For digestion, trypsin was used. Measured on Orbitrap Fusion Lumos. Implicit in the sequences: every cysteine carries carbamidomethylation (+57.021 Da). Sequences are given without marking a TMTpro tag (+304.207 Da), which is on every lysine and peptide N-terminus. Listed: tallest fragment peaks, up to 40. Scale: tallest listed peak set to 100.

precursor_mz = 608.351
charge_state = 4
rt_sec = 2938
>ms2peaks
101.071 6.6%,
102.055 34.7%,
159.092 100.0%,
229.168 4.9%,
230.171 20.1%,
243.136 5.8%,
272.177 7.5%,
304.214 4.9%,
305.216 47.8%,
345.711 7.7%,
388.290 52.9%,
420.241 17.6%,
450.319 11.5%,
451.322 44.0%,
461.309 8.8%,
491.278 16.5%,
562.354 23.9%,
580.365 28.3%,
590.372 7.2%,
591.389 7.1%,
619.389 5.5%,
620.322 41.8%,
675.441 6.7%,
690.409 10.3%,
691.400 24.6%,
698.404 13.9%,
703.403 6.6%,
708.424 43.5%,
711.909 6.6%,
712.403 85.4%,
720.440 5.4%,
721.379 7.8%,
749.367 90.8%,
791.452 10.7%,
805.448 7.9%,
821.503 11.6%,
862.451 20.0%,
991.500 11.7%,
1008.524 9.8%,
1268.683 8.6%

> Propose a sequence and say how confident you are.
DAEELEKWIQEK
Confidence: almost certain
Runners-up: n/a

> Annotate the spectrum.
imm. Q at 101.071; imm. E at 102.055; imm. W at 159.092; int EL at 243.136; whole tag at 305.216; y3-H2O 2+ at 345.711; b1 at 420.241; y1 at 451.322; b2 at 491.278; y2-H2O at 562.354; y2 at 580.365; int KW at 619.389; b3 at 620.322; int LEK at 675.441; y3-H2O at 690.409; y3-NH3 at 691.400; b7-H2O 2+ at 703.403; y3 at 708.424; b7 2+ at 712.403; y6 2+ at 720.440; b4 at 749.367; b8 2+ at 805.448; y4 at 821.503; b5 at 862.451; b6 at 991.500

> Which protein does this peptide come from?
Spectrin alpha chain, non-erythrocytic 1 (Sptan1, P16546), residues 52 to 63.

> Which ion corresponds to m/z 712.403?
m/z 712.403 is due to b7 2+, that is, the first 7 residues (DAEELEK), charge 2+.

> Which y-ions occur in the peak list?
y1, y2, y3, y4 and y6.

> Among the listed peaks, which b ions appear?
b1, b2, b3, b4, b5, b6, b7 and b8.